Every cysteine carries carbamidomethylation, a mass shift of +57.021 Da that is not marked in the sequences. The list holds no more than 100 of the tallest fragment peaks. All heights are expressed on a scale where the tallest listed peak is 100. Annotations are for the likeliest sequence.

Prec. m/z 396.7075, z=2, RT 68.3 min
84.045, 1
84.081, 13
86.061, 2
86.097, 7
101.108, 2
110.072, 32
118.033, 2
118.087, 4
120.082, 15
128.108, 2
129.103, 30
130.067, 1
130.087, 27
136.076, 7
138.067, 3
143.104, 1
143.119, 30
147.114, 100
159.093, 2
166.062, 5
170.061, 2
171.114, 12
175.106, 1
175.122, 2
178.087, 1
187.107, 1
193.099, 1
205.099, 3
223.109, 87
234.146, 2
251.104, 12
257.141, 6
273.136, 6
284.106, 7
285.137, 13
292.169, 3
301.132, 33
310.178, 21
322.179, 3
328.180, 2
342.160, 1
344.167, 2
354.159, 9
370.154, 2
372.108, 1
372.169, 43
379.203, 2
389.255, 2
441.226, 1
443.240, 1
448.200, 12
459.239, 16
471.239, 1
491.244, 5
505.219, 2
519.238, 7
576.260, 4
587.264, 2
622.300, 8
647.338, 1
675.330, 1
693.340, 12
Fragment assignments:
118.087: y1 +V
175.106: y2 +G
322.179: y3 +F
459.239: y4 +H
622.300: y5 +Y
693.340: y6 +A
171.114: b2 +VA
471.239: b4 +YH
675.330: b6 +FG
441.226: y4-H2O
143.119: a2
443.240: a4
647.338: a6
342.160: int(HFG)
372.169: int(AYH)
448.200: int(YHF)
519.238: int(AYHF)
110.072: Imm-H
120.082: Imm-F
136.076: Imm-Y
Best candidate: VAYHFGV
Match confidence: 0.90
Modifications: none
Formula: C39H53N9O9
Precursor error: +4.8 ppm
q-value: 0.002
Specificity: one end was not made by the enzyme
Residues the ladder does not order: none

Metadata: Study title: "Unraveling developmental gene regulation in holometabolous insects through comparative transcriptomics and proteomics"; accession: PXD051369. Species: Bombyx mori. Proteins were subjected to digestion with trypsin. Acquired on Orbitrap Exploris 480 with HCD.